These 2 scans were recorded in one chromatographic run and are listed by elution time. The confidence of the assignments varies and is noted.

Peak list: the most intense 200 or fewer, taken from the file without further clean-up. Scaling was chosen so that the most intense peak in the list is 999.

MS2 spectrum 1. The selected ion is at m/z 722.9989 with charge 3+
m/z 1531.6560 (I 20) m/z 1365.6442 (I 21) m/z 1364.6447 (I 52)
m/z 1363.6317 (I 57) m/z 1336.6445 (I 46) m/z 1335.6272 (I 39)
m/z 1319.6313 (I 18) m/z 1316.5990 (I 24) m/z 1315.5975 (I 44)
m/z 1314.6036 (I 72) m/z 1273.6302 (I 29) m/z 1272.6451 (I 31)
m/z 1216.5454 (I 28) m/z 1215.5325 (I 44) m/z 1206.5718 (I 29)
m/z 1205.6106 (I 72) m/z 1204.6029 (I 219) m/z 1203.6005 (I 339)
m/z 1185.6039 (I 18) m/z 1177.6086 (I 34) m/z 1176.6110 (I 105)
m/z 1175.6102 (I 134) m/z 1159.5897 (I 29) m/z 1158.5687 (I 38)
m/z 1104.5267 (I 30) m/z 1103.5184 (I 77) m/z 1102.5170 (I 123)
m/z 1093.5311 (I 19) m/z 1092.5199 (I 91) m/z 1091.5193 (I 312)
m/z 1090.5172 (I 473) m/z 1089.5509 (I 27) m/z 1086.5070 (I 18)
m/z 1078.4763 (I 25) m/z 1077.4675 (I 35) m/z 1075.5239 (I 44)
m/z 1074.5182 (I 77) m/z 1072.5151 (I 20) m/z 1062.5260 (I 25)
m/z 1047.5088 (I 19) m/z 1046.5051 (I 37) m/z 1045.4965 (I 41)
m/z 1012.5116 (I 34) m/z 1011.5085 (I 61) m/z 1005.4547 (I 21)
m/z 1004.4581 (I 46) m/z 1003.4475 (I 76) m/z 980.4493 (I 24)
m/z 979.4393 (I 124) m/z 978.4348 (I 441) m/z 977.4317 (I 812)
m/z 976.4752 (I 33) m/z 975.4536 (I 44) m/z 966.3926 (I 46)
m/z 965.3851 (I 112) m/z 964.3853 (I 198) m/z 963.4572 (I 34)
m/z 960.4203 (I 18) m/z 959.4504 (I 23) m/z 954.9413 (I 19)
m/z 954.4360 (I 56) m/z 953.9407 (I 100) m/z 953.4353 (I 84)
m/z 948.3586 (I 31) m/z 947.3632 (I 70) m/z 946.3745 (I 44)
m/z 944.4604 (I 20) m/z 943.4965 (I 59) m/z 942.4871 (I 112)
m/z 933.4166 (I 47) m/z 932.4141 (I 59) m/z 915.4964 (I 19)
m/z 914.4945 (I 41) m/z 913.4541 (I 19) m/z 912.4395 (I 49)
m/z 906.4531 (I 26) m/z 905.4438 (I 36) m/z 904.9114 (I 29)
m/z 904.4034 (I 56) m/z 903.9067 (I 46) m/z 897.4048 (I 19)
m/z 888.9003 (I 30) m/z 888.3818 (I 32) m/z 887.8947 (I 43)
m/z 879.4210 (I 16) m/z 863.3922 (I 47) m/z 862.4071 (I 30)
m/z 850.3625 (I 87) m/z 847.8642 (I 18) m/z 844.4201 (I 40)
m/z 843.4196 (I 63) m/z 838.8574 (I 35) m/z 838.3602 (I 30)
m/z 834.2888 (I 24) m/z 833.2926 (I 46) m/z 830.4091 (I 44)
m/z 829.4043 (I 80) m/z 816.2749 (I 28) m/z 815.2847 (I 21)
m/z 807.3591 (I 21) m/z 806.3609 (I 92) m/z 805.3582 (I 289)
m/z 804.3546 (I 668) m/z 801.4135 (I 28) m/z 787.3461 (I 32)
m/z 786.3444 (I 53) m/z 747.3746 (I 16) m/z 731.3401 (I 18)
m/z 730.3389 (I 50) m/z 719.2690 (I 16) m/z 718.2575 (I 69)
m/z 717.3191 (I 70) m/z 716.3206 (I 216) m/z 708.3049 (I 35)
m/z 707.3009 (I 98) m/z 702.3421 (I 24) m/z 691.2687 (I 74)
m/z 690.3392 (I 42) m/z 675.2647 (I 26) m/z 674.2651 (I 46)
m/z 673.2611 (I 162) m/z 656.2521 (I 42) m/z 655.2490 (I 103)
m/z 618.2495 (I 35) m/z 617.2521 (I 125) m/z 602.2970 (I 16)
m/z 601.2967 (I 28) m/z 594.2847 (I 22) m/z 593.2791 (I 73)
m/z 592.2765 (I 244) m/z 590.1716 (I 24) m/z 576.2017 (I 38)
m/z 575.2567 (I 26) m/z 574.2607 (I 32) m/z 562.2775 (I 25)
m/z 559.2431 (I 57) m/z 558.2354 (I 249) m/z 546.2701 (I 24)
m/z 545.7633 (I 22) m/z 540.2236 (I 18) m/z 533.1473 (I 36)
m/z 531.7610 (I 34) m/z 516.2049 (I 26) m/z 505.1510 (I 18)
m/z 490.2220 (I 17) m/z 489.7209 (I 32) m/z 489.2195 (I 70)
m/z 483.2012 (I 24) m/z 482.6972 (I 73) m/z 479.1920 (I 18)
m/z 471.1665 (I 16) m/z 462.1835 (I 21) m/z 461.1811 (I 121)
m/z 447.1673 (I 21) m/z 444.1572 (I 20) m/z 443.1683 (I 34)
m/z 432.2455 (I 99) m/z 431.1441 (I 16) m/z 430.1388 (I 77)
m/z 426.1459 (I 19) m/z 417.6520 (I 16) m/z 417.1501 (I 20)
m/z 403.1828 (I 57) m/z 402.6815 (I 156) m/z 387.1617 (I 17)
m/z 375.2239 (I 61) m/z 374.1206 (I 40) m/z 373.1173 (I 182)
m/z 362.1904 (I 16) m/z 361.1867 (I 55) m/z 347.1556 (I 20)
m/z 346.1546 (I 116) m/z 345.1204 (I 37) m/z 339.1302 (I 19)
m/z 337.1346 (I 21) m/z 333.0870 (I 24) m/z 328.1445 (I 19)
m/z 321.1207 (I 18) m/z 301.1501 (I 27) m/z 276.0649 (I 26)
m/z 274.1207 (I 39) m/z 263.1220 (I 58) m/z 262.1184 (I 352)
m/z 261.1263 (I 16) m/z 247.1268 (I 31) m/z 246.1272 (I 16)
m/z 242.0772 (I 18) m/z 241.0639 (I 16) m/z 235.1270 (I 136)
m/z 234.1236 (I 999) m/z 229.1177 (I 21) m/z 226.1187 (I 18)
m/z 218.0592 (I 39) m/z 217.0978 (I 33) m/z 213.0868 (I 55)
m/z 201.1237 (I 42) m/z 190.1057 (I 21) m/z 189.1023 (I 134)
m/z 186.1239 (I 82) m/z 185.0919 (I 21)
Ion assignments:
- y2+, 247.1268
- y3+, 375.2239
- y4+, 432.2455
- y5+, 592.2765
- y6+, 707.3009
- y7+, 804.3546
- y7++, 402.6815
- y8+, 964.3853
- y8++, 482.6972
- y9+, 1077.4675
- y15++, 903.9067
- y16++, 953.4353
- b2+, 262.1184
- b3+, 361.1867
- b6+, 747.3746
- b7+, 862.4071
- b8+, 977.4317
- b8++, 489.2195
- b9+, 1090.5172
- b9++, 545.7633
- b10+, 1203.6005
- b11+, 1363.6317
- y2-H2O+, 229.1177
- y5-H2O+, 574.2607
- y7-H2O+, 786.3444
- y8-H2O+, 946.3745
- y8-NH3+, 947.3632
- b9-H2O+, 1072.5151
- a2+, 234.1236
- a9+, 1062.5260
- a10+, 1175.6102
- a11+, 1335.6272
- int PD-CO, 185.0919
- int GK, 186.1239
- int VT, 201.1237
- int PD, 213.0868
- int C(+57.02)G, 218.0592
- int LC(+57.02)-CO, 246.1272
- int LC(+57.02), 274.1207
- int DC(+57.02), 276.0649
- int GKD, 301.1501
- int DC(+57.02)G, 333.0870
- int C(+57.02)GK, 346.1546
- int C(+57.02)PD, 373.1173
- int RDD, 387.1617
- int PDC(+57.02)G, 430.1388
- int DC(+57.02)GK, 461.1811
- int ERDD, 516.2049
- int C(+57.02)PDC(+57.02), 533.1473
- int PDC(+57.02)GK, 558.2354
- int PDC(+57.02)GKD, 673.2611
- a2+ 13C, 235.1270
- b2+ 13C, 263.1220
- int C(+57.02)GK 13C, 347.1556
- b3+ 13C, 362.1904
- int C(+57.02)PD 13C, 374.1206
- y7++ 13C, 403.1828
- int PDC(+57.02)G 13C, 431.1441
- int DC(+57.02)GK 13C, 462.1835
- y8++ 13C, 483.2012
- b8++ 13C, 489.7209
- b8++ 13C2, 490.2220
- b9++ 13C, 546.2701
- int PDC(+57.02)GK 13C, 559.2431
- y5+ 13C, 593.2791
- y5+ 13C2, 594.2847
- int PDC(+57.02)GKD 13C, 674.2651
- int PDC(+57.02)GKD 13C2, 675.2647
- y6+ 13C, 708.3049
- y7-H2O+ 13C, 787.3461
- y7+ 13C, 805.3582
- y7+ 13C2, 806.3609
- y7+ 13C3, 807.3591
- y15++ 13C, 904.4034
- y15++ 13C2, 904.9114
- y8-NH3+ 13C, 948.3586
- y16++ 13C, 953.9407
- y16++ 13C2, 954.4360
- y16++ 13C3, 954.9413
- y8+ 13C, 965.3851
- y8+ 13C2, 966.3926
- b8+ 13C, 978.4348
- b8+ 13C2, 979.4393
- b8+ 13C3, 980.4493
- y9+ 13C, 1078.4763
- b9+ 13C, 1091.5193
- b9+ 13C2, 1092.5199
- b9+ 13C3, 1093.5311
- a10+ 13C, 1176.6110
- a10+ 13C2, 1177.6086
- b10+ 13C, 1204.6029
- b10+ 13C2, 1205.6106
- b11+ 13C, 1364.6447
- b11+ 13C2, 1365.6442
Candidates, best first:
  (+57.02)-GFVTERDDILC(+57.02)PDC(+57.02)GKDI: favoured, 65%
  something else: outside chance, 35%

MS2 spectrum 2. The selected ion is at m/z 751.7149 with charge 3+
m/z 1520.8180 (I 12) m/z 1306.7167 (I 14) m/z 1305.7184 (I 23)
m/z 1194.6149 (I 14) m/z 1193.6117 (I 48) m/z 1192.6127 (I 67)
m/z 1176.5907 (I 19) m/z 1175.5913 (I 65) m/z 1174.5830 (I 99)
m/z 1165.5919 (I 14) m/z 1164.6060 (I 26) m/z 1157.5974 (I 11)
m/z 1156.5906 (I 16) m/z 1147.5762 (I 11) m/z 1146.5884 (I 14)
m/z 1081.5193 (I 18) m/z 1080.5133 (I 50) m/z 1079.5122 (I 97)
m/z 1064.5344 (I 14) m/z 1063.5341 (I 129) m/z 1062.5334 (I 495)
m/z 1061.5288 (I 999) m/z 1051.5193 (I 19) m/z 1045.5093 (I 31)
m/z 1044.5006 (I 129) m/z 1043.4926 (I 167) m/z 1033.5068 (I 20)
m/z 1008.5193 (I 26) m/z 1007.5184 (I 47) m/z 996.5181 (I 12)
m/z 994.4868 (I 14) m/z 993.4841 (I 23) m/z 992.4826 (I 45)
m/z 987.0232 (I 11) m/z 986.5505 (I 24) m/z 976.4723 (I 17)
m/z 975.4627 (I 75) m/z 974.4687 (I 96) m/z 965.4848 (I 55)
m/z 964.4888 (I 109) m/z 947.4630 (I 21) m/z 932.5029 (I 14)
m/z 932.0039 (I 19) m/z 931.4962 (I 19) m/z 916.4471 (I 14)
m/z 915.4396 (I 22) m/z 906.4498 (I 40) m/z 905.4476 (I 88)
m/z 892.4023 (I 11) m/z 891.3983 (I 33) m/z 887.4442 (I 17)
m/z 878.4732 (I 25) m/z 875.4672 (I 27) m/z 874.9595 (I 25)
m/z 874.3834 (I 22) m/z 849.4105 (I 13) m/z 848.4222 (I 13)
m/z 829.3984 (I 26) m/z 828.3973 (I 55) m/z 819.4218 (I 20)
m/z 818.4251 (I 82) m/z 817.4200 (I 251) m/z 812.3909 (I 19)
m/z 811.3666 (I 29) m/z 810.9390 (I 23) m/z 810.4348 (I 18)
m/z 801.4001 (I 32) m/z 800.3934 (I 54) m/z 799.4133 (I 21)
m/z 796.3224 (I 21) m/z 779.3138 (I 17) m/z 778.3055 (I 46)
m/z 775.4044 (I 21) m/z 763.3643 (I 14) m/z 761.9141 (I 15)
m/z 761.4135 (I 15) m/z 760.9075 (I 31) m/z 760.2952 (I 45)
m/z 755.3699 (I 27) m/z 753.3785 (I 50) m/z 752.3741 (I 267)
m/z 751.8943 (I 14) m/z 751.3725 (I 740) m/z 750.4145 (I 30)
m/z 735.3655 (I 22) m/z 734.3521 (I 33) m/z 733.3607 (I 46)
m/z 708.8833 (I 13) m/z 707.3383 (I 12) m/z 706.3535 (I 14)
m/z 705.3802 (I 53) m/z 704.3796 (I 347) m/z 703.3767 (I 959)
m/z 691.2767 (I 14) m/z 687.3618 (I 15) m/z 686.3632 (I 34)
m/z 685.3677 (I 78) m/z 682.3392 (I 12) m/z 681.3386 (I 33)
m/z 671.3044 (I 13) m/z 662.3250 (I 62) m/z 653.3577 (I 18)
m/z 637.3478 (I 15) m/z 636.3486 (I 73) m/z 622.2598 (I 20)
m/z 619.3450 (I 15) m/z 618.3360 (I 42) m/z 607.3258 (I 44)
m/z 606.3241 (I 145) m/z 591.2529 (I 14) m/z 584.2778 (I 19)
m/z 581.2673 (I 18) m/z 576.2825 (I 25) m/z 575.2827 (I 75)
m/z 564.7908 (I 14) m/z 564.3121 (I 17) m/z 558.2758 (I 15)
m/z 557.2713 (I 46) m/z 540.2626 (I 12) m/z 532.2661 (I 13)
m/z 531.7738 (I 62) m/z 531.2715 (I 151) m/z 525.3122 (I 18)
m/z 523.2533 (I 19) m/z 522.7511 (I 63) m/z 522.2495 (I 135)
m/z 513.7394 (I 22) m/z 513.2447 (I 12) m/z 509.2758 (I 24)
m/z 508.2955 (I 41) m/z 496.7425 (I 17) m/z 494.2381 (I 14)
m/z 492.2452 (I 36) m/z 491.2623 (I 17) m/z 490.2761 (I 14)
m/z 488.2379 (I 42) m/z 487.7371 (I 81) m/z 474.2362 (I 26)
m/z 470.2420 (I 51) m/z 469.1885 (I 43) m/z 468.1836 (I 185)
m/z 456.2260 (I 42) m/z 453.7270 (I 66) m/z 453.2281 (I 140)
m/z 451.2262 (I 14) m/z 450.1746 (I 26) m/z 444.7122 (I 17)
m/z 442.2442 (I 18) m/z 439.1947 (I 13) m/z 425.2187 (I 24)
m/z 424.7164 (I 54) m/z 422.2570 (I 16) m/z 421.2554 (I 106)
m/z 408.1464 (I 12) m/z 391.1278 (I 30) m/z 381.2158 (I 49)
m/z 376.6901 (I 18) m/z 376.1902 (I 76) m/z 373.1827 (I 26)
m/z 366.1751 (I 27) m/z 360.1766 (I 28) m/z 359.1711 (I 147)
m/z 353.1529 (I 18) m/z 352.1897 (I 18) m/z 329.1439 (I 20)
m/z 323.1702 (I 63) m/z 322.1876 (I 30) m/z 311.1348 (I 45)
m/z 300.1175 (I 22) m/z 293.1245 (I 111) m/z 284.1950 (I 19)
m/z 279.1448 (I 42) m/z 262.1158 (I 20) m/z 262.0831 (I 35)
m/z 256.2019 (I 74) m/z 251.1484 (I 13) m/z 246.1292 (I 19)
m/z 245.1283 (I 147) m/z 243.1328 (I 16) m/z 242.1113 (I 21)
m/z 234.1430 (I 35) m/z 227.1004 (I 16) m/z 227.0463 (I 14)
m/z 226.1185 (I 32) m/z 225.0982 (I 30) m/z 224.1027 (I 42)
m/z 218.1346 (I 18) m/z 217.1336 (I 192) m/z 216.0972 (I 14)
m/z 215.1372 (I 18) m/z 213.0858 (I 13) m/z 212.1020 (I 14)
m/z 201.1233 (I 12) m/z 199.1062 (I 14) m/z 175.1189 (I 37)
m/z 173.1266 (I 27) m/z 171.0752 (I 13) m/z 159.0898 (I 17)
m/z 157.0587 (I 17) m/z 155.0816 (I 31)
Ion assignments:
- y2+, 234.1430
- y3+, 381.2158
- y4+, 509.2758
- y5+, 606.3241
- y6+, 703.3767
- y6++, 352.1897
- y7+, 817.4200
- y8+, 964.4888
- y9+, 1061.5288
- y9++, 531.2715
- b2+, 284.1950
- b3+, 421.2554
- b4+, 508.2955
- b5+, 636.3486
- b6++, 376.1902
- b7+, 848.4222
- b7++, 424.7164
- b8+, 905.4476
- b8++, 453.2281
- b9+, 992.4826
- b9++, 496.7425
- b10+, 1079.5122
- b10++, 540.2626
- b11+, 1192.6127
- y4-H2O+, 491.2623
- y4-NH3+, 492.2452
- y6-H2O+, 685.3677
- y7-H2O+, 799.4133
- y7-NH3+, 800.3934
- y8-NH3+, 947.4630
- y8-NH3++, 474.2362
- y19-NH3++, 1033.5068
- b4-H2O+, 490.2761
- b5-H2O+, 618.3360
- b6-H2O+, 733.3607
- b6-NH3+, 734.3521
- b8-H2O+, 887.4442
- b8-NH3++, 444.7122
- b9-H2O+, 974.4687
- b9-H2O++, 487.7371
- b11-H2O+, 1174.5830
- a2+, 256.2019
- a10+, 1051.5193
- a11+, 1164.6060
- int PG, 155.0816
- int SI-CO, 173.1266
- int SI, 201.1233
- int NP, 212.1020
- int DP, 213.0858
- int SQ, 216.0972
- int PF-CO, 217.1336
- int PGS-H2O, 224.1027
- int HS, 225.0982
- int PQ, 226.1185
- int PGS, 242.1113
- int PF, 245.1283
- int IH, 251.1484
- int PPQ, 323.1702
- int PGSS, 329.1439
- int PFN, 359.1711
- int PFNP, 456.2260
- int HSQD, 468.1836
- int PPQF, 470.2420
- int PPQFS, 557.2713
- int PFNPPQ, 681.3386
- int PF-CO 13C, 218.1346
- int PF 13C, 246.1292
- int PFN 13C, 360.1766
- b6++ 13C, 376.6901
- b3+ 13C, 422.2570
- b7++ 13C, 425.2187
- b8++ 13C, 453.7270
- int HSQD 13C, 469.1885
- b9-H2O++ 13C, 488.2379
- y9++ 13C, 531.7738
- int PPQFS 13C, 558.2758
- y5+ 13C, 607.3258
- b5-H2O+ 13C, 619.3450
- b5+ 13C, 637.3478
- int PFNPPQ 13C, 682.3392
- y6+ 13C, 704.3796
- y6+ 13C2, 705.3802
- y7-NH3+ 13C, 801.4001
- y7+ 13C, 818.4251
- y7+ 13C2, 819.4218
- b8+ 13C, 906.4498
- y8+ 13C, 965.4848
- b9+ 13C, 993.4841
- b9+ 13C2, 994.4868
- y9+ 13C, 1062.5334
- y9+ 13C2, 1063.5341
- y9+ 13C3, 1064.5344
- b10+ 13C, 1080.5133
- b10+ 13C2, 1081.5193
- b11-H2O+ 13C, 1175.5913
- b11-H2O+ 13C2, 1176.5907
- b11+ 13C, 1193.6117
- b11+ 13C2, 1194.6149
Candidates, best first:
  (+57.02)-LIHSQDPGSSIPFNPPQFSK: favoured, 70%
  something else: outside chance, 30%

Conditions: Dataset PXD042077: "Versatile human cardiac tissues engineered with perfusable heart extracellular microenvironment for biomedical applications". Species: Sus scrofa domesticus. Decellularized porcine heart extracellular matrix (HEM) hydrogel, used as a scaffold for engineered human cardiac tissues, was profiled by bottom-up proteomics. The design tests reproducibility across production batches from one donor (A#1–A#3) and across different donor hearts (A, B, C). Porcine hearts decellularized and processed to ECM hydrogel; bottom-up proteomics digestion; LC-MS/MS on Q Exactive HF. Sample conditions: material: decellularized heart extracellular matrix hydrogel. Protein digestion was performed with trypsin. The peptide ions were fragmented by HCD; the mass spectrometer was Q Exactive HF.